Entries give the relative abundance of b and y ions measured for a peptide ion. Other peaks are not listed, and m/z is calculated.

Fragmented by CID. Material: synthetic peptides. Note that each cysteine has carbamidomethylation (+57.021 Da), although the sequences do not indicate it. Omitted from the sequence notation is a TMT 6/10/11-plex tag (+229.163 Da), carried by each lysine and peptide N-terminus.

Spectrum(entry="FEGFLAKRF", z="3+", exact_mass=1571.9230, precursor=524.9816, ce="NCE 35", mz_array=[377.239, 432.287, 505.821, 506.281, 534.332, 563.303, 598.853, 626.379, 710.371, 823.455], intensity_array=[4, 4, 8, 28, 48, 12, 16, 36, 100, 8], ion=["b1", "y5^2", "y6^2", "b2", "y7^2", "b3", "y8^2", "b7^2", "b4", "b5"])

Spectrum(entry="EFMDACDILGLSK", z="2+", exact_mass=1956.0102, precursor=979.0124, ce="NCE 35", mz_array=[359.213, 376.276, 463.308, 506.281, 576.392, 633.413, 637.322, 746.497, 752.349, 823.386, 859.581, 983.416, 1098.443, 1134.639, 1205.676, 1211.527, 1320.703, 1324.611, 1381.633, 1451.744, 1494.717, 1581.749, 1598.812], intensity_array=[12, 10, 23, 15, 7, 36, 12, 27, 100, 14, 62, 3, 77, 15, 72, 25, 16, 24, 12, 9, 14, 5, 12], ion=["b1", "y1", "y2", "b2", "y3", "y4", "b3", "y5", "b4", "b5", "y6", "b6", "b7", "y8", "y9", "b8", "y10", "b9", "b10", "y11", "b11", "b12", "y12"])

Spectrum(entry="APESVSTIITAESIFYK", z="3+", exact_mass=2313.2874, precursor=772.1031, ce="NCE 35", mz_array=[376.276, 539.339, 614.335, 686.407, 713.403, 757.937, 799.492, 800.435, 886.524, 901.483, 1014.567, 1015.566, 1086.603, 1127.651, 1187.651, 1228.699, 1300.735], intensity_array=[50, 78, 19, 100, 9, 10, 14, 7, 12, 3, 14, 16, 2, 17, 2, 3, 2], ion=["y1", "y2", "b4", "y3", "b5", "y11^2", "y4", "b6", "y5", "b7", "b8", "y6", "y7", "b9", "y8", "b10", "y9"])

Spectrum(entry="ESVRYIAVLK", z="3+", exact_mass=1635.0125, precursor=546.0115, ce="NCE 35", mz_array=[188.642, 330.236, 351.211, 359.213, 376.276, 432.742, 446.245, 489.360, 524.803, 574.337, 588.428, 595.895, 630.879, 639.411, 659.465, 701.414, 772.549, 864.478, 935.613, 977.562, 1048.599, 1147.667, 1260.751], intensity_array=[2, 2, 69, 15, 58, 21, 16, 100, 24, 38, 49, 10, 19, 28, 65, 1, 18, 1, 23, 2, 4, 8, 5], ion=["y1^2", "y4^2", "b4^2", "b1", "y1", "b5^2", "b2", "y2", "b7^2", "b8^2", "y3", "y8^2", "b9^2", "y9^2", "y4", "b4", "y5", "b5", "y6", "b6", "b7", "b8", "b9"])